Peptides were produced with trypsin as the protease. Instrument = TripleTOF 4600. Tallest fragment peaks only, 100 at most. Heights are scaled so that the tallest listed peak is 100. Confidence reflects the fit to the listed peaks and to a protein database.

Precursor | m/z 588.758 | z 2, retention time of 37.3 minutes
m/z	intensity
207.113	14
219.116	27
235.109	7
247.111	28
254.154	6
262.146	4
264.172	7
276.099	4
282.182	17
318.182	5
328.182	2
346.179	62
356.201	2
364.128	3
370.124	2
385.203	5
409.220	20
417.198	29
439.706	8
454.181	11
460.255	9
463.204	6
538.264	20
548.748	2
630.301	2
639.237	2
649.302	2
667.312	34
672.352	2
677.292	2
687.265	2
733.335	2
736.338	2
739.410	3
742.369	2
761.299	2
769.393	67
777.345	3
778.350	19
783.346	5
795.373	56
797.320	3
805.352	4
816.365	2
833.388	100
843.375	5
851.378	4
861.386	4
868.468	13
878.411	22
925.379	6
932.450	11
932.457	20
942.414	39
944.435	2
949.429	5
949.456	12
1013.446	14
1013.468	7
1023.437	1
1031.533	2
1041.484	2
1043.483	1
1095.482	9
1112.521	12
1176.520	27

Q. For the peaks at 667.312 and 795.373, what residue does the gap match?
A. A residue mass of 128.059, that of glutamine (Q), matches the observed gap of 128.061.

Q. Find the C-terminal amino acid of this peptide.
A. Arginine (R)

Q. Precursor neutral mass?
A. 1175.501 Da = 2 × (m/z − 1.00728).

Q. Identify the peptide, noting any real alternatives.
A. YAM[Oxidation]QEEFSR
Estimated confidence: 99%
Alternatives: none found

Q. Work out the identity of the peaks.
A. 795.373 [y6]; 942.414 [y7]; 667.312 [y5]; 538.264 [y4]; 409.220 [y3]; 778.350 [y6-NH3]; 207.113 [a2]; 1013.446 [y8]; 235.109 [b2]; 925.379 [y7-NH3]; 262.146 [y2]; 364.128 [b3-H2O]; 777.345 [y6-H2O]; 639.237 [b5]; 649.302 [y5-H2O]

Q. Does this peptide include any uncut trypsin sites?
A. No site was missed.

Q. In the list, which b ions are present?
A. b2 and b5.